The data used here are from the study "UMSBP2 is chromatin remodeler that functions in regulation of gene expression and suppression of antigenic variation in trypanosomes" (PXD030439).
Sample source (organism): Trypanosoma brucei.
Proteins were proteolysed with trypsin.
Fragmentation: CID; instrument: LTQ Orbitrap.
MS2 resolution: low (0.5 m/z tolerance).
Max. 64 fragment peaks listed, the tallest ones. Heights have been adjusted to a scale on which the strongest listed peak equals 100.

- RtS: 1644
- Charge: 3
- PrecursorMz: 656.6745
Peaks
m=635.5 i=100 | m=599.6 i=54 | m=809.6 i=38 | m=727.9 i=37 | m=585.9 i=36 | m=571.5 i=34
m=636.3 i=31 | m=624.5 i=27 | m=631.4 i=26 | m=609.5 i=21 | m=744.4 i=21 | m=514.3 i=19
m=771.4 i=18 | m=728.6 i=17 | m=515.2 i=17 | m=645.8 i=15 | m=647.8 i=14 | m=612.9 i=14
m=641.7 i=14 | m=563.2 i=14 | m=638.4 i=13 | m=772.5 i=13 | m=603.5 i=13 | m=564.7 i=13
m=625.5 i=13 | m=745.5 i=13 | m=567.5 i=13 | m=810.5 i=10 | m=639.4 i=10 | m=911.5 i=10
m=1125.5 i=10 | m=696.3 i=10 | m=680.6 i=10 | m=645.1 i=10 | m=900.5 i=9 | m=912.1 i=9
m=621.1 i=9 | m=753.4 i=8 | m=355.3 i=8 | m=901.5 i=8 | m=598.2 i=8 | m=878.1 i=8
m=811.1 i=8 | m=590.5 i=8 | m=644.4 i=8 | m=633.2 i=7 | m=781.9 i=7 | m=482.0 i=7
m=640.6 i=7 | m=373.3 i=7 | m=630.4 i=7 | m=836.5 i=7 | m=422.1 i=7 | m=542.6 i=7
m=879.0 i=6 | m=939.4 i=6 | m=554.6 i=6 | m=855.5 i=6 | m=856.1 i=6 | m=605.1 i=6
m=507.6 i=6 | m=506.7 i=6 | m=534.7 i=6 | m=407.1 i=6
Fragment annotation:
y5 631.4
y6 +L 744.4
y8 +GV 900.5
y11 2+ +PAE 599.6
y14 2+ +GVT 727.9
y15 2+ +Y 809.6
y16 2+ +H 878.1
y16 3+ 585.9
y17 3+ +A 609.5
b5 514.3
b8 +GVT 771.4
b10 +PA 939.4
b12 +EG 1125.5
b12 2+ 563.2
b13 2+ +V 612.9
b18 2+ 911.5
y11-H2O 2+ 590.5
b8-H2O 753.4
y6 iso1 745.5
Shortlist: {"AAAHYGVTPAEGVLSHM[Oxidation]LK": "99%"}
Modifications: oxidation on M17
Elemental formula: C87H138N24O26S
Calculated mass: 1966.9935 Da
Precursor error: +4.2 ppm
Backbone bonds with an ion: 11 of 18
Protein: Aminopeptidase, putative (Tb10.61.1870, Q387N9)
Precursor neutral mass: 1967.002 Da